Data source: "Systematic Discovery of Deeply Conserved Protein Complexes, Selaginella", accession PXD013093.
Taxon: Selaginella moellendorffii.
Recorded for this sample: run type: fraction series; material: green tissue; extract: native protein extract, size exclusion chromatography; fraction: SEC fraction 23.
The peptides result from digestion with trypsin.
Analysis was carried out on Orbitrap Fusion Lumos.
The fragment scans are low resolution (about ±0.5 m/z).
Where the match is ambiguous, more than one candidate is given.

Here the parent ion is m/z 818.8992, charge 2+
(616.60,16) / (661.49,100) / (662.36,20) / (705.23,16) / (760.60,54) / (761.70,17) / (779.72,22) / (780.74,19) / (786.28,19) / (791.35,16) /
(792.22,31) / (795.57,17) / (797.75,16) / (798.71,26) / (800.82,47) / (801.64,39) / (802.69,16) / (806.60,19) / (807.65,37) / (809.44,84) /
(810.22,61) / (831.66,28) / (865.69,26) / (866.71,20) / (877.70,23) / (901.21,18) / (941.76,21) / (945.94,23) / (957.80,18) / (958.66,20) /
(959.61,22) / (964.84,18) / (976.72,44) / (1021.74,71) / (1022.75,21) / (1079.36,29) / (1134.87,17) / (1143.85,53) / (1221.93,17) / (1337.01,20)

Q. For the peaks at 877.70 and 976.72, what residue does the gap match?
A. A gap of 99.02 fits valine (V), residue mass 99.07.

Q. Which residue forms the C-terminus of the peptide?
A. R = arginine.

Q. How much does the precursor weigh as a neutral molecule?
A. M = (m/z − 1.00728) × 2 = 1635.784 Da.

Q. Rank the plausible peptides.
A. SNVDSIW[Trp->Kynurenin]AVGDVTNR
Probability correct: 90%

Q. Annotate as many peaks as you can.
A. 616.60 [b(6)+] | 661.49 [y(6)+] | 662.36 [y(6)+ 13C] | 760.60 [y(7)+] | 761.70 [y(7)+ 13C] | 806.60 [b(7)+] | 809.44 [prec-H2O++] | 831.66 [y(8)+] | 877.70 [b(8)+] | 958.66 [b(9)-H2O+] | 959.61 [b(9)-NH3+] | 976.72 [b(9)+] | 1021.74 [y(9)+] | 1022.75 [y(9)+ 13C] | 1134.87 [y(10)+] | 1221.93 [y(11)+]

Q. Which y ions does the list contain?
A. y6, y7, y8, y9, y10 and y11.